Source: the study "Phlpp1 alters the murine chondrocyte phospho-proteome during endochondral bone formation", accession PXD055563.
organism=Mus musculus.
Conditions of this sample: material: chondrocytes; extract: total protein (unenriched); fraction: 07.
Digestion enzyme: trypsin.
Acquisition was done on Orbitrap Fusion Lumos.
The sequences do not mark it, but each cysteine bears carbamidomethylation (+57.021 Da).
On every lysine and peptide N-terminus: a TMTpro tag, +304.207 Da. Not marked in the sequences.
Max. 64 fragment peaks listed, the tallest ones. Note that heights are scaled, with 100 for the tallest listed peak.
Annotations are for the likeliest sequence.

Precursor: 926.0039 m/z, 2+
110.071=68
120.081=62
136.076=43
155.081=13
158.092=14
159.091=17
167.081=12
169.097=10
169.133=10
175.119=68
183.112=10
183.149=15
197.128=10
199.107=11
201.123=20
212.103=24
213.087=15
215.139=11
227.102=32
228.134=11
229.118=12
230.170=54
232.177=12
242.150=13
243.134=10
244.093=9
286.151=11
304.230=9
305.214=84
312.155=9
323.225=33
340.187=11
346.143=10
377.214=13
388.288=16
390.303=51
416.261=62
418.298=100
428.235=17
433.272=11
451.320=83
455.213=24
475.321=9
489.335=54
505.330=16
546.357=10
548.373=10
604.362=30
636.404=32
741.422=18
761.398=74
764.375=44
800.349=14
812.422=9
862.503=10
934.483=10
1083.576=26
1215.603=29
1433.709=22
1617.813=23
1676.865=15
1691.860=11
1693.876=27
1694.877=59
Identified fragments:
175.119  y1+
416.261  y3+
761.398  y6+
1215.603  y10+
1433.709  y12+
418.298  b1+
489.335  b2+
636.404  b3+
862.503  b5+
158.092  y1-NH3+
286.151  y2-NH3+
390.303  a1+
340.187  internal PEL
346.143  internal DMV
455.213  internal PELD
120.081  F immonium
305.214  tag ion
Rank 1: LAFPELDMVDLQR
Probability: 0.99
Also possible: nothing close
Mods: only the fixed ones
Calculated monoisotopic mass: 1849.9933 Da
Error: -0.0 ppm
Cleavages seen: 7 of 12
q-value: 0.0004
Protein match: Haloacid dehalogenase-like hydrolase domain-containing 5 (Hdhd5, Q91WM2)
Protein positions: 162-174
Protein's organism: Mus musculus
Residues whose order the peaks leave open: P4-E5, L6-D7, M8-D10, L11-Q12